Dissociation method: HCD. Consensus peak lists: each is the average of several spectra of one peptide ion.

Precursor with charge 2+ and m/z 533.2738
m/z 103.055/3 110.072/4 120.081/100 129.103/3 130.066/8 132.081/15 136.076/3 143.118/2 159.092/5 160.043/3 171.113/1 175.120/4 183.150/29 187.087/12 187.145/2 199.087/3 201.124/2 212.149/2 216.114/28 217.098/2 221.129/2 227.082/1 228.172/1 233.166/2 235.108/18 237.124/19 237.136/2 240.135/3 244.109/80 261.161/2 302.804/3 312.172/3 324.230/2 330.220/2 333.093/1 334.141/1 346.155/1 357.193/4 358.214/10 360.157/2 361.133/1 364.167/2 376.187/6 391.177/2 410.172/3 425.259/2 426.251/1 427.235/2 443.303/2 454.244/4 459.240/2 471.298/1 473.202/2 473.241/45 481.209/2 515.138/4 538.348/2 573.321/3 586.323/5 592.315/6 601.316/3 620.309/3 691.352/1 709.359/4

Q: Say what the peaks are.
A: 237.12 is y2 +FA; 709.36 is y6; 244.11 is b2 +GW; 357.19 is b3 +L; 454.24 is b4 +P; 334.14 is y3-H2O; 481.21 is y4-H2O; 691.35 is y6-H2O; 216.11 is a2; 426.25 is a4; 233.17 is internal-LF-CO; 261.16 is internal-LF; 324.23 is internal-LPL; 358.21 is internal-PLF; 376.19 is internal-LFD; 410.17 is internal-FDF; 471.30 is internal-LPLF; 473.24 is internal-PLFD; 620.31 is internal-PLFDF; 120.08 is imm(F); 159.09 is imm(W)

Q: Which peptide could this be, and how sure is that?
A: GWLPLFDFA
Conf.: 99%

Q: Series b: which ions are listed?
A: b2, b3 and b4.

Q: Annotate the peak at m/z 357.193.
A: m/z 357.193 is identified as b3, representing the first 3 residues (GWL), charge 1+.

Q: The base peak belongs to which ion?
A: At m/z 120.081: imm(F), corresponding to the immonium ion of phenylalanine.

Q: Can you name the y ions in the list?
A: y2 and y6.